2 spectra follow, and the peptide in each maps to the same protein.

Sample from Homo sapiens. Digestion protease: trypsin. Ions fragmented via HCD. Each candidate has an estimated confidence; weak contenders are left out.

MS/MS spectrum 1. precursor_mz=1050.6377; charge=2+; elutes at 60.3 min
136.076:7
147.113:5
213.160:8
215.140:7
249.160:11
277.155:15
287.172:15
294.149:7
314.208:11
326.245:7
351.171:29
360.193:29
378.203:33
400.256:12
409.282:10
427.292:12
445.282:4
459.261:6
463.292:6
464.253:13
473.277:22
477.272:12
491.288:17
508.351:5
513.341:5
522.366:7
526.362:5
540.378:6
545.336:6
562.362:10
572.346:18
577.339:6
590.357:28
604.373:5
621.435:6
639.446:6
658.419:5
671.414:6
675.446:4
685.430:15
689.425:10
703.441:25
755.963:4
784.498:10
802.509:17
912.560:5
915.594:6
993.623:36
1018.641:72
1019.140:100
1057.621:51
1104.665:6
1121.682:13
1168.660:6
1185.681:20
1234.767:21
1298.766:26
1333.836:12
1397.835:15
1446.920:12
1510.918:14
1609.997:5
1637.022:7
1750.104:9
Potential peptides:
1. LYTLVLVLQPQRVLLGM[Oxidation]K | near certain
Peaks accounted for: 1019.140 prec-CH4SO++ M+1; 1018.641 prec-CH4SO++; 1057.621 y9; 993.623 y9-CH4SO; 378.203 b3; 360.193 b3-H2O; 351.171 y3; 590.357 b5; 1298.766 y11; 703.441 b6; 473.277 b4-H2O; 1234.767 y11-CH4SO; 1185.681 y10; 572.346 b5-H2O; 802.509 b7; 491.288 b4; 1397.835 y12; 277.155 b2; 287.172 y3-CH4SO; 685.430 b6-H2O; 1510.918 y13; 464.253 y4; 1121.682 y10-CH4SO; 477.272 int. YTLV; 1446.920 y13-CH4SO; 1333.836 y12-CH4SO; 400.256 y4-CH4SO; 427.292 int. TLVL; 314.208 int. TLV; 249.160 a2; 784.498 b7-H2O; 562.362 a5; 1750.104 b15; 213.160 int. LV; 326.245 int. LVL; 294.149 y2; 1637.022 b14; 136.076 imm(Y); 215.140 int. TL; 915.594 b8; 1168.660 y10-NH3; 577.339 y5; 463.292 a4; 147.113 y1; 1609.997 y14; 513.341 y5-CH4SO; 912.560 y16++; 675.446 a6; 755.963 y13++

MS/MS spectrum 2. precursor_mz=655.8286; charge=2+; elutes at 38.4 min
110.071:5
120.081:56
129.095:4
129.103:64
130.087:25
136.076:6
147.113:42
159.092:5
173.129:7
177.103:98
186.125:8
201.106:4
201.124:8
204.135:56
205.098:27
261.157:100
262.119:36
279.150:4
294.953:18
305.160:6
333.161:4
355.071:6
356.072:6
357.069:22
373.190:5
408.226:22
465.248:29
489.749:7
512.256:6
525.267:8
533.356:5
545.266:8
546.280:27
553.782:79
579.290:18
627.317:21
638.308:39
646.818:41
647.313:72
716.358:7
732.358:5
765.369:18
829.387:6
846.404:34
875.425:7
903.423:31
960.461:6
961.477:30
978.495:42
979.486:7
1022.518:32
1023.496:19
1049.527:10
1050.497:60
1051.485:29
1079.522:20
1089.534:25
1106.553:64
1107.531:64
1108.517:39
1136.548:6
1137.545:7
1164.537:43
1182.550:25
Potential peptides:
1. GFGAGRWNGFGGK | near certain
Peaks accounted for: 261.157 y3; 177.103 a2; 553.782 y11++; 647.313 prec-NH3++; 1106.553 y11; 129.103 y1-H2O; 1050.497 b10; 204.135 y2; 120.081 imm(F); 1164.537 b12; 978.495 y9; 147.113 y1; 646.818 prec-H2O++; 262.119 b3; 846.404 b8; 903.423 b9; 961.477 y9-NH3; 465.248 y5; 546.280 b6; 205.098 b2; 130.087 y1-NH3; 1089.534 y11-NH3; 408.226 y4; 627.317 y12++; 579.290 y6; 765.369 y7; 1049.527 y10; 186.125 y2-H2O; 525.267 y10++; 545.266 y11-NH3++; 875.425 a9; 1137.545 a12 M+1; 489.749 y9++; 305.160 a4; 1136.548 a12; 829.387 b8-NH3; 732.358 b7; 159.092 imm(W); 333.161 b4

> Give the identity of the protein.
Oxidized purine nucleoside triphosphate hydrolase (NUDT1, P36639).

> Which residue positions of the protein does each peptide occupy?
LYTLVLVLQPQRVLLGMK (6-23), GFGAGRWNGFGGK (26-38).

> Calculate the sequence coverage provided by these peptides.
Coverage by residue: 31 of 156 (20%).